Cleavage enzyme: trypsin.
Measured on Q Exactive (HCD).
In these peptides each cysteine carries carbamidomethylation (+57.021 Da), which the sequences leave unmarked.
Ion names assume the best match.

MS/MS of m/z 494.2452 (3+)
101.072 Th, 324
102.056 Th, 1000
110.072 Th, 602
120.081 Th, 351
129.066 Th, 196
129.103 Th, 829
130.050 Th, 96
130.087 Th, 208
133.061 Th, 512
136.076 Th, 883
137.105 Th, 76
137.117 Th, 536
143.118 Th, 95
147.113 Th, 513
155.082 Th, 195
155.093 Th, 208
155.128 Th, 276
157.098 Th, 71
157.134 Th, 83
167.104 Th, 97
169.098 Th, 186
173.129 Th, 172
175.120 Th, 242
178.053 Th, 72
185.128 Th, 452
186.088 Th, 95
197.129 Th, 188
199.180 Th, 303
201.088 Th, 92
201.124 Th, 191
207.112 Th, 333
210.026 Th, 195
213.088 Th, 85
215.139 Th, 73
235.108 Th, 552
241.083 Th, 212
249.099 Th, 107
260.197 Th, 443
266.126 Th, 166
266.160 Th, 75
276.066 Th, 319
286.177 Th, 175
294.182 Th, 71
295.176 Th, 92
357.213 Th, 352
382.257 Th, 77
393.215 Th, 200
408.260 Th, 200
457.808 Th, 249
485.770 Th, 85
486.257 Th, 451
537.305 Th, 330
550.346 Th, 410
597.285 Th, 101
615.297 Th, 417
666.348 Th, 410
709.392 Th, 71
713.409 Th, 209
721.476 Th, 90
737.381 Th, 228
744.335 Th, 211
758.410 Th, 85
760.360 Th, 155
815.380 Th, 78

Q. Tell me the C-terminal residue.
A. R, that is, arginine.

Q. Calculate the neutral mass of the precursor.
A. The expression (m/z − 1.00728) × 3 evaluates to 1479.714 Da.

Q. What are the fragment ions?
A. y1 at 185.13 | y2 at 286.18 | y3 at 357.21 | y4 at 486.26 | y5 at 615.30 | y6 at 744.34 | y7 at 815.38 | b2 at 295.18 | b3 at 408.26 | b4 at 537.31 | b5 at 666.35 | b6 at 737.38 | y5-18 at 597.29 | a6 at 709.39 | imm(Q) at 101.07 | imm(E) at 102.06

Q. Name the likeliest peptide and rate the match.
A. R(+10.01)QLEEAEEEATR(+10.01)
Est. probability: 99%
Lower-ranked matches: none close